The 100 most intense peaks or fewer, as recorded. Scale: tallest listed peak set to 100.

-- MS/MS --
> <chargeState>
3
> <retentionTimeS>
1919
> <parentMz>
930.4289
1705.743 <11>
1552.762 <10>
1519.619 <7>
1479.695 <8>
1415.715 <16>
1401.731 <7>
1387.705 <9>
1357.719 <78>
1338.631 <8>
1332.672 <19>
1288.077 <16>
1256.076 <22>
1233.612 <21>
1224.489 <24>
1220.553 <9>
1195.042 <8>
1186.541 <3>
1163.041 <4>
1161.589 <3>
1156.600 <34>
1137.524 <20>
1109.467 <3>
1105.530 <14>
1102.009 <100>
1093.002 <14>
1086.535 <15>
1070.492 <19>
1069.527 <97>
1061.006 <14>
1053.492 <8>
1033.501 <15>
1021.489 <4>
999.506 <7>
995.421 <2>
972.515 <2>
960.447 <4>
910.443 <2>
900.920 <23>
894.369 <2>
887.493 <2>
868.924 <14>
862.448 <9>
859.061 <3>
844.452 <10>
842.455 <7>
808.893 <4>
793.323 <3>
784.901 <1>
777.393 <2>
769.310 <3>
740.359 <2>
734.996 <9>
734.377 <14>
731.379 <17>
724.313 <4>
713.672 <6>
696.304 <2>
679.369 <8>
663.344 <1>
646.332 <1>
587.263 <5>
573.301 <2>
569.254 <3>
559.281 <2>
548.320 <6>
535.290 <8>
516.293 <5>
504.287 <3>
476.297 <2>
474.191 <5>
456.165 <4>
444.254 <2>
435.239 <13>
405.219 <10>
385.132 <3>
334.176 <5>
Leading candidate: ITADDAPGETW(ox)HM(ox)VFSHQGEIPYR
Est. probability: 0.70
Measured neutral mass: 2788.265 Da
Ion assignments: 1102.009 y18++; 1069.527 y9-NH3; 900.920 y14-H2O++; 1256.076 y22-CH4SO++; 1233.612 y10; 1137.524 y19++; 1332.672 y11; 1415.715 y12-CH4SO; 1288.077 y22++; 1086.535 y9; 1105.530 y19-CH4SO++; 1093.002 y18-H2O++; 734.377 y6; 435.239 y3; 1552.762 y13-CH4SO; 862.448 y7; 1195.042 y20++; 1053.492 y17++; 1479.695 y12; 999.506 y8; 548.320 y4; 587.263 b6; 334.176 internal-VFS; 960.447 y15++; 1163.041 y20-CH4SO++; 808.893 y13++; 1021.489 y17-CH4SO++; 1186.541 y20-NH3++; 569.254 b6-H2O; 740.359 y12++

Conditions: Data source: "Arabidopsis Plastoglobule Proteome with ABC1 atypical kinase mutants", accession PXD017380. Organism: Arabidopsis thaliana. Sample conditions: strain: Col-0; time: 2.5 weeks growth; medium: soil, 16 hour photoperiod. Protease for the digest: trypsin. Instrument for these spectra: Q Exactive.